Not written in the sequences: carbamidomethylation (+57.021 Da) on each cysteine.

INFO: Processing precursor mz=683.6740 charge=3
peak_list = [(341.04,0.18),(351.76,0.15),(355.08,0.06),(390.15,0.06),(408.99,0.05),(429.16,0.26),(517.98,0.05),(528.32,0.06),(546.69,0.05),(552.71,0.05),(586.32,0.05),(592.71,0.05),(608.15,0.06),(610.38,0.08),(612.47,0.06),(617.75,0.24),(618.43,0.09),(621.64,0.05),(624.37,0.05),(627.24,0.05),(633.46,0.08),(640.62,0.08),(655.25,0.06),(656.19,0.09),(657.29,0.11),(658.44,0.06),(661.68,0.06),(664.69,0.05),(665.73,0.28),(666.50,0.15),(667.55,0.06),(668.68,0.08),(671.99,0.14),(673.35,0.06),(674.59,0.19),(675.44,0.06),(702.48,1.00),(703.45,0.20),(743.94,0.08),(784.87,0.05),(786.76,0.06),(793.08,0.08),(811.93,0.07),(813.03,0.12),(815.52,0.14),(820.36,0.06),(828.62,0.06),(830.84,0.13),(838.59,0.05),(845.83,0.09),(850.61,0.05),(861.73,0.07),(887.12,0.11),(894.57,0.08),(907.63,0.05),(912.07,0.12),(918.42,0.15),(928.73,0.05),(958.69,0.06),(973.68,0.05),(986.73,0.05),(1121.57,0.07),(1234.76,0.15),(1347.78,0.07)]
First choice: NFQPMNANFGLLPSLETR
Estimated probability: 0.90
Next best: nothing close
Mods: none
Theoretical neutral mass: 2048.0149 Da
Precursor mass error: -7.2 ppm
Share of listed intensity explained: 43%
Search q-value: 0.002
Neutral mass: 2048.000 Da
Residues whose order the peaks leave open: N1-F2, P4-M5, N6-G10, P13-R18
Peak assignments: 702.48 (y6) | 351.76 (y6 2+) | 815.52 (y7) | 928.73 (y8) | 830.84 (y15 2+) | 894.57 (y16 2+) | 390.15 (b3) | 618.43 (b5) | 1121.57 (b10) | 1234.76 (b11) | 617.75 (b11 2+) | 1347.78 (b12) | 674.59 (b12 2+) | 665.73 (b12-H2O 2+) | 703.45 (y6 isotope)

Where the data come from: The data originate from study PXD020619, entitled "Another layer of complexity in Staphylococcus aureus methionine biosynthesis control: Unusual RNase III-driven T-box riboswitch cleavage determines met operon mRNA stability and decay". Sample origin: Staphylococcus aureus subsp. aureus str. Newman. Experimental condition: strain: Newman; material: cells; medium: chemically defined medium without methionine; treatment: methionine addition after methionine deprivation; dose: 10 mM methionine; time: 60 min after methionine addition; method: Orbitrap Elite, label-free. Protease for the digest: trypsin. Precursor fragmentation: CID. Low-resolution MS/MS; allow 0.5 m/z on fragment masses.